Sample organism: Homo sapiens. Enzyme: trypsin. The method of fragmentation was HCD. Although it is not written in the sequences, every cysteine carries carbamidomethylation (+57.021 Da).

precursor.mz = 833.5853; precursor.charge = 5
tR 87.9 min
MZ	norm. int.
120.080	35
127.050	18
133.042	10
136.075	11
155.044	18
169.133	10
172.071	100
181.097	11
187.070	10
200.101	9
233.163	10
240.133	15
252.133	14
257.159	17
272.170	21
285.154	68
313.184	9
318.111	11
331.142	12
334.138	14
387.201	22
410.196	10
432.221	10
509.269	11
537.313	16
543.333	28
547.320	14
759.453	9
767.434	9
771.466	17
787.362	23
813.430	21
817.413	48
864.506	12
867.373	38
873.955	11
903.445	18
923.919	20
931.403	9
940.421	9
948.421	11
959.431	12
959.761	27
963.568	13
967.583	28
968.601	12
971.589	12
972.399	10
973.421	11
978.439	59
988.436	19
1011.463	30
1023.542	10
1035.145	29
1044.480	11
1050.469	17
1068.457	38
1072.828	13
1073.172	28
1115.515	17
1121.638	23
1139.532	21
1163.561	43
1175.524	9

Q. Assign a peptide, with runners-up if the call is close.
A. GNLFGEMAQLAVGGPEKDTICELCGESHPYPVTYHMR
Chance of being right: 99%
Could also be: nothing close

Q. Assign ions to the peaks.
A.
- F immonium, 120.080
- C(cam) immonium, 133.042
- Y immonium, 136.075
- b2-NH3, 155.044
- b2, 172.071
- int. GE, 187.070
- int. AQ, 200.101
- a3, 257.159
- b3, 285.154
- int. AQL, 313.184
- int. GEM, 318.111
- int. MAQ, 331.142
- int. FGE, 334.138
- b4, 432.221
- y13 2+, 787.362
- y14 2+, 867.373
- y7, 903.445
- y15 2+, 923.919
- b9-NH3, 931.403
- y23 3+, 940.421
- b9, 948.421
- y24 3+, 959.431
- y24 3+ M+1, 959.761
- y25 3+, 978.439
- y16 2+, 988.436
- y26 3+, 1011.463
- y27 3+, 1035.145
- b10-NH3, 1044.480
- y17 2+, 1068.457
- y28 3+, 1072.828
- y29 3+, 1115.515
- y9, 1163.561
- y19 2+, 1175.524